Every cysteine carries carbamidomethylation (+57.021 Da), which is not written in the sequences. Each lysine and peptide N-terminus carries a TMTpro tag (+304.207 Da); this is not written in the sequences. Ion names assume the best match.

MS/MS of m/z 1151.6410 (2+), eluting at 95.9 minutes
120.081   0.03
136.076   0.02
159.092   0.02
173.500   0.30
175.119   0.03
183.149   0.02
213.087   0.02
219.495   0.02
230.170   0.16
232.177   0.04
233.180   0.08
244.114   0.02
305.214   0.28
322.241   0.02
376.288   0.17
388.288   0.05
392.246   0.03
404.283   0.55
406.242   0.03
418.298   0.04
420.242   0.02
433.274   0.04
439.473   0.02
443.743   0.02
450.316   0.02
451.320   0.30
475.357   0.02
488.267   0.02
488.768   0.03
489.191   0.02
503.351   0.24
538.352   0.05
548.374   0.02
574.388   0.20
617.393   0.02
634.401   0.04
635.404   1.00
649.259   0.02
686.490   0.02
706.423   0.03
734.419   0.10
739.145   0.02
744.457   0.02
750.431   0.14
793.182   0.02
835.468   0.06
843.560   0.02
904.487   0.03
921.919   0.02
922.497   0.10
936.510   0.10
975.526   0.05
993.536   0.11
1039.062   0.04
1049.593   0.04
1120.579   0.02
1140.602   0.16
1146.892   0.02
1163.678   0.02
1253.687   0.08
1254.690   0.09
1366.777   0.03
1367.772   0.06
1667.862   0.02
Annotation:
| m/z | ion |
|---|---|
| 451.320 | y1 |
| 538.352 | y2 |
| 635.404 | y3 |
| 750.431 | y4 |
| 936.510 | y5 |
| 1049.593 | y6 |
| 404.283 | b1 |
| 503.351 | b2 |
| 574.388 | b3 |
| 734.419 | b4 |
| 835.468 | b5 |
| 922.497 | b6 |
| 993.536 | b7 |
| 1140.602 | b8 |
| 1253.687 | b9 |
| 1366.777 | b10 |
| 617.393 | y3-18 |
| 904.487 | b6-18 |
| 975.526 | b7-18 |
| 376.288 | a1 |
| 475.357 | a2 |
| 706.423 | a4 |
| 213.087 | int. DP |
| 120.081 | imm. F |
| 159.092 | imm. W |
| 305.214 | intact tag |
| 1254.690 | b9 iso1 |
Suggested sequence: VVACTSAFLLWDPSK (prob. 0.99)
Modified residues: only the fixed ones
Formula: C94[13C]14H170N20[15N]4O28S
Theoretical neutral mass: 2301.2688 Da
Error: -0.6 ppm
Bonds covered: 14 of 14
Observed mass: 2301.267 Da
Order not fixed by the main ion series: none

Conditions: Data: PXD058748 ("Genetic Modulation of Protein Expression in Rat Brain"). The specimen is from Rattus norvegicus. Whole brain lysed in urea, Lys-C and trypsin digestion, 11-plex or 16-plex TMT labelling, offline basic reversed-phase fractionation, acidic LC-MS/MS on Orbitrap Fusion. Sample conditions: material: whole brain. The digestion used trypsin. The instrument in this experiment was Orbitrap Fusion; ions were fragmented by HCD.